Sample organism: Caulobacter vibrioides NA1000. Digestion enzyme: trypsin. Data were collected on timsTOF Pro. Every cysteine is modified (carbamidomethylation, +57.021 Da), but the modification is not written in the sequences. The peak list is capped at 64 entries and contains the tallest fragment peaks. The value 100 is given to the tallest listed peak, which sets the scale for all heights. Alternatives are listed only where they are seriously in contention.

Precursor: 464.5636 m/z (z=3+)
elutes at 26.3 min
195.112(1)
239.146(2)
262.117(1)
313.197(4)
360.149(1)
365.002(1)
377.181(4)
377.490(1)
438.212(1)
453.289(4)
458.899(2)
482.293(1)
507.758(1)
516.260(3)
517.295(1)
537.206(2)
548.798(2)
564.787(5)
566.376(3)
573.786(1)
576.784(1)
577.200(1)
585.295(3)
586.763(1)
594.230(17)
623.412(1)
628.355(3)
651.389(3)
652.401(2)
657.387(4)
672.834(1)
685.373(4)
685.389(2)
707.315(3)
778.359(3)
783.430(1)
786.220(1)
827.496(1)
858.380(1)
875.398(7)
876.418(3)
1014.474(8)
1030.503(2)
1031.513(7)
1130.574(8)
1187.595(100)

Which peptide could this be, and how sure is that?
* GFGVRPALGCSDR (90%)

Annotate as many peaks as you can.
1187.595 → y11
594.230 → y5
1130.574 → y10
1014.474 → y9-NH3
1031.513 → y9
875.398 → y8
377.181 → y3
685.373 → b7
657.387 → a7
313.197 → GVR internal
707.315 → y6
516.260 → y9++
778.359 → y7
585.295 → y11-H2O++
537.206 → y4
458.899 → p-NH3+++
577.200 → y5-NH3
360.149 → y3-NH3
858.380 → y8-NH3
438.212 → y8++
262.117 → b3
517.295 → b5

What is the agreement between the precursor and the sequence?
m/z calculated: 464.5665. Resulting error: -6.2 ppm.